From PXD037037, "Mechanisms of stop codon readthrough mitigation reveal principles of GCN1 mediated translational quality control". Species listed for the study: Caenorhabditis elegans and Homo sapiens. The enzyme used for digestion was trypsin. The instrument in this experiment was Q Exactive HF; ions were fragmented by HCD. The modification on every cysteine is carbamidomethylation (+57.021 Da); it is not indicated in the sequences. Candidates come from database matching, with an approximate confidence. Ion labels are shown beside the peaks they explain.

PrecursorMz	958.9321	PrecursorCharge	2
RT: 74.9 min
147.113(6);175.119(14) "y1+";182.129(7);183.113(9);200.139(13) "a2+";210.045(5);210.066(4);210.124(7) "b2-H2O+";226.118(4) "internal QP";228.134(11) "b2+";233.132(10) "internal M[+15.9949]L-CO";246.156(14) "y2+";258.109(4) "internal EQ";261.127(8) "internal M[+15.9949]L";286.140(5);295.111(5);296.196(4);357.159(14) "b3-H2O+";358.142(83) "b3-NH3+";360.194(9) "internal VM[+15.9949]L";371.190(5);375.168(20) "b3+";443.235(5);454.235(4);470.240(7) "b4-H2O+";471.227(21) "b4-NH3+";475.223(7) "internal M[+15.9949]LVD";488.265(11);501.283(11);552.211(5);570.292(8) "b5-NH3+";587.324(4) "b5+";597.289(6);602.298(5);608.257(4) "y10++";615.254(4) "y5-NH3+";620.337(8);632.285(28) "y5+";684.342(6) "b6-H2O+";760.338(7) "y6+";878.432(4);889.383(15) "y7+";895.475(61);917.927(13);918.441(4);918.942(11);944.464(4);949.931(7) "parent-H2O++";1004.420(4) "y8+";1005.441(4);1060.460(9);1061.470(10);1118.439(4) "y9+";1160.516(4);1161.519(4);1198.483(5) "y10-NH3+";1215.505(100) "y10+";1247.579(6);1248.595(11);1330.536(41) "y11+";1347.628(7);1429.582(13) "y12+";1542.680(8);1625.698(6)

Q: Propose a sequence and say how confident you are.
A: QVM[+15.9949]LVDPNDEQPCEAR - 99%

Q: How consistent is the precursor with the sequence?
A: The deviation from the calculated m/z of 958.9275 is +4.8 ppm.

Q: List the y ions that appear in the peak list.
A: y1, y2, y5, y6, y7, y8, y9, y10, y11 and y12.